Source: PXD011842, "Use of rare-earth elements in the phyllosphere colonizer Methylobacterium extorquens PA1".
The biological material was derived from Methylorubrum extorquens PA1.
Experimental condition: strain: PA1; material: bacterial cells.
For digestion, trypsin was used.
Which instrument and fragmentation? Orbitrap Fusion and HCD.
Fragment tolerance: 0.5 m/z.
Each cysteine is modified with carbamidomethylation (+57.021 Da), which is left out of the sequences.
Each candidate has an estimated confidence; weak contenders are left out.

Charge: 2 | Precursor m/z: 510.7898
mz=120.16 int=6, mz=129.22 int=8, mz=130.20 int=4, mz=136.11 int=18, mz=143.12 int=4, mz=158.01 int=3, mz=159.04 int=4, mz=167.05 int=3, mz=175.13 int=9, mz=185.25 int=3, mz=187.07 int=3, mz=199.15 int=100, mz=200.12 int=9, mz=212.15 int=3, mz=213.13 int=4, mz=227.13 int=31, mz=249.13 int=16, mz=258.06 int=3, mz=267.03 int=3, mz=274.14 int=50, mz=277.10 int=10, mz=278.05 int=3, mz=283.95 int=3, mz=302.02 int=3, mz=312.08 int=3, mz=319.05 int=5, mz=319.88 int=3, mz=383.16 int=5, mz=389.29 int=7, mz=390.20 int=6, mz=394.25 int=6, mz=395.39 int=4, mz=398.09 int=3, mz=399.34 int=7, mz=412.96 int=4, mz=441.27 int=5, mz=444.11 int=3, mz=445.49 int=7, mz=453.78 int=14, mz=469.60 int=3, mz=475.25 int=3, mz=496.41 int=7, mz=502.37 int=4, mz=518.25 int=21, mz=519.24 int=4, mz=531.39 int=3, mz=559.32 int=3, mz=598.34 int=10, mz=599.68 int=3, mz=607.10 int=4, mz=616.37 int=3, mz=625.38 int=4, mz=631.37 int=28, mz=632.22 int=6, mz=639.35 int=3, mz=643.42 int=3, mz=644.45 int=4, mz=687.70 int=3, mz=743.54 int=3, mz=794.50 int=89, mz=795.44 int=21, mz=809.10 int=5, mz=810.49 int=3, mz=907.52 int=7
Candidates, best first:
1) LIYLEDVR [secure, 99%]
Modified residues: none; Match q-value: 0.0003; Neutral mass: 1019.565 Da; Residues the ladder does not order: none
Ion assignments: 199.15: a2+; 794.50: y6+; 274.14: y2+; 227.13: b2+; 631.37: y5+; 518.25: y4+; 795.44: y6+ iso1; 136.11: imm. Y; 175.13: y1+; 907.52: y7+; 389.29: y3+; 519.24: y4+ iso1